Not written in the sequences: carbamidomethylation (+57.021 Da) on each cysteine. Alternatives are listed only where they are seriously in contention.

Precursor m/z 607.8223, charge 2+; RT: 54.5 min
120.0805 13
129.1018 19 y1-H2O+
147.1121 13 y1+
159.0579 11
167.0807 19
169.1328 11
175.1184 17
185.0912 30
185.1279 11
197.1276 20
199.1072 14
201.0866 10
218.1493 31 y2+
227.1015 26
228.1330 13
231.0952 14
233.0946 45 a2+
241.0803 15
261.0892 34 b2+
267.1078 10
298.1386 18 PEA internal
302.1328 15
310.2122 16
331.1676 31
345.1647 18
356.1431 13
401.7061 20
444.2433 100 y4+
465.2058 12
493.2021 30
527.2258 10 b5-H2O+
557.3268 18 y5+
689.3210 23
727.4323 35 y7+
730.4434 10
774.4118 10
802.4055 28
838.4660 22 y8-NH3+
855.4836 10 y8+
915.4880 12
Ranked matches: {"EMVQGLLPEAK": "99%"}
Calculated mass: 1213.6377 Da
Explained intensity: 43%
Bonds covered: 7 of 10
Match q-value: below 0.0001
From protein: Integrator complex subunit 11 (Ints11, Q9CWS4)
Order not shown by the fragments: E1-M2, G5-L6, P8-E9

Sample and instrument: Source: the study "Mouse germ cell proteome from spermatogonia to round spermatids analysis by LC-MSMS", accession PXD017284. Organism: Mus musculus. Protease for the digest: trypsin. Note that the data were acquired on Q Exactive HF with HCD fragmentation.